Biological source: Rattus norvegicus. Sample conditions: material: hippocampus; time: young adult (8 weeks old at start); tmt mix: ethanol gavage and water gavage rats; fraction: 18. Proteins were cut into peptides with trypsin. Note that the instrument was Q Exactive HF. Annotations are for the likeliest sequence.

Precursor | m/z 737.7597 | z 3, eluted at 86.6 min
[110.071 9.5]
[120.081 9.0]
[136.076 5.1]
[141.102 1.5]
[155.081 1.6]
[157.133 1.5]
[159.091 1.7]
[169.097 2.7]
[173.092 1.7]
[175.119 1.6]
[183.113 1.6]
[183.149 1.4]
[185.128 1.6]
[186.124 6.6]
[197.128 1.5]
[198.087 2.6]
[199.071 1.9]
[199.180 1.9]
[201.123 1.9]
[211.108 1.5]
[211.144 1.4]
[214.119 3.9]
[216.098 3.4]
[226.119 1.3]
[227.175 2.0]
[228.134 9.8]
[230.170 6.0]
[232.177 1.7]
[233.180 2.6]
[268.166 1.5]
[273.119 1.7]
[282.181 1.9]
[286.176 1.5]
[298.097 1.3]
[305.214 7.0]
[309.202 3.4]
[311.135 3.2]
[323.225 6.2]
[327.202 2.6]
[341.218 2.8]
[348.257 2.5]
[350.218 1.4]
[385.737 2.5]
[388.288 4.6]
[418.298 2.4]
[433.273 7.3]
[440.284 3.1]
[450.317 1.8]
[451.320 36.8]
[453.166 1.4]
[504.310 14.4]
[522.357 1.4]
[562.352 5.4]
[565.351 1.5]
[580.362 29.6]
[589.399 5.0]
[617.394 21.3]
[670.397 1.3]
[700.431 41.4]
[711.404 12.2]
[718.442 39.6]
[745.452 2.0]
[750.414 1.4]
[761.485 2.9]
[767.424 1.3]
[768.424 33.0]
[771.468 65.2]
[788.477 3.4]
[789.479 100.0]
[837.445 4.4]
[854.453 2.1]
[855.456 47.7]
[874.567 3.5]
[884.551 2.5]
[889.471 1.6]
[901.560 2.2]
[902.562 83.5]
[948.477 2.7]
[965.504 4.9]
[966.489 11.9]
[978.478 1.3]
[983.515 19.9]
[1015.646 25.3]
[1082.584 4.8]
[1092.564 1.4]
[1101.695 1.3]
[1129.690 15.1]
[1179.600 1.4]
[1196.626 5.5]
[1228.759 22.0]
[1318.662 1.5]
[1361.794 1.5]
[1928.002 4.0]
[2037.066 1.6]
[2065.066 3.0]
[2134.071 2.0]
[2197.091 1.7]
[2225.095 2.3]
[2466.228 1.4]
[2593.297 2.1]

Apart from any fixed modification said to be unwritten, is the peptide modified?
Modified: yes (a TMTpro tag on the N-terminus and a TMTpro tag on K15).

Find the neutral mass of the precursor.
(m/z − 1.00728) × 3 = 2210.257 Da.

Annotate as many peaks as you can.
451.320 y1 | 580.362 y2 | 711.404 y3 | 768.424 y4 | 855.456 y5 | 983.515 y6 | 1082.584 y7 | 1196.626 y8 | 433.273 b1 | 504.310 b2 | 617.394 b3 | 718.442 b4 | 789.479 b5 | 902.562 b6 | 1015.646 b7 | 1129.690 b8 | 1228.759 b9 | 562.352 y2-H2O | 750.414 y4-H2O | 837.445 y5-H2O | 965.504 y6-H2O | 966.489 y6-NH3 | 1179.600 y8-NH3 | 700.431 b4-H2O | 771.468 b5-H2O | 884.551 b6-H2O | 589.399 a3 | 761.485 a5 | 874.567 a6 | 1101.695 a8 | 155.081 int(TA-H2O) | 157.133 int(AI-CO) | 173.092 int(TA) | 185.128 int(AI) | 186.124 int(NV-CO) | 198.087 int(QS-H2O) | 199.180 int(LL-CO) | 214.119 int(NV) | 216.098 int(QS) | 227.175 int(LL) | 228.134 int(LN) | 268.166 int(AIT-H2O) | 273.119 int(QSG) | 286.176 int(AIT) | 327.202 int(LNV) | 341.218 int(LLN) | 440.284 int(LLNV) | 305.214 whole tag

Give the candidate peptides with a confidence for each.
[TMTpro]-QAITALLNVQSGMEK[TMTpro]
Conf.: 99%

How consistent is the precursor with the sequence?
Calculated m/z 737.7603 implies an error of -0.8 ppm.

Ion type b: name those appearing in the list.
b1, b2, b3, b4, b5, b6, b7, b8 and b9.